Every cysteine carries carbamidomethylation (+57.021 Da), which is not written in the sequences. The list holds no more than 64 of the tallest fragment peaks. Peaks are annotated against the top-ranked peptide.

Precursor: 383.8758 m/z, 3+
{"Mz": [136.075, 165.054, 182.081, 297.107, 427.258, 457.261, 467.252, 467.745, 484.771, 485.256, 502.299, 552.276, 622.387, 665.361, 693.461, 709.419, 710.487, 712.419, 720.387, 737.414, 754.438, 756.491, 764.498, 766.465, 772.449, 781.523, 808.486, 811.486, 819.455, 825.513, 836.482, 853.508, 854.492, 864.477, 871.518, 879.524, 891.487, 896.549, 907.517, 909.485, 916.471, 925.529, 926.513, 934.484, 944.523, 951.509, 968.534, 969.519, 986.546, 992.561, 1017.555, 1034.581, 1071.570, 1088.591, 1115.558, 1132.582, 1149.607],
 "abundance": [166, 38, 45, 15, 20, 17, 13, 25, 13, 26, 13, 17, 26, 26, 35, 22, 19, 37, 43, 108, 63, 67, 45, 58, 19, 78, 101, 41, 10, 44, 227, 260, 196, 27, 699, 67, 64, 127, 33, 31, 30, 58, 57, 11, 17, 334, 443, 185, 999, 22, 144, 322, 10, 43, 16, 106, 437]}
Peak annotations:
Y immonium	136.075
y1	182.081
y2	297.107
b7++	427.258
a4	457.261
b8++	484.771
b4	485.256
y4	552.276
y5	665.361
b6-NH3	737.414
b6	754.438
a7	825.513
b7-NH3	836.482
b7	853.508
b8-NH3	951.509
b8	968.534
y8-NH3	1017.555
y8	1034.581
precursor	1149.607
Sequences that fit:
* DGRRIRVDY (0.99)
Error: +0.4 ppm
Matched intensity: 44%
Bond coverage: 6 of 8
Protein match: Transformer-2 protein homolog alpha (TRA2A, Q13595)
Neutral mass: 1148.606 Da
Stretches of unproven order: G2-R4

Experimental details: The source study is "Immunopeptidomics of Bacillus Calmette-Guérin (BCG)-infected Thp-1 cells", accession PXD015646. There was no protease digestion in this experiment. The measurements were made on Orbitrap Fusion Lumos.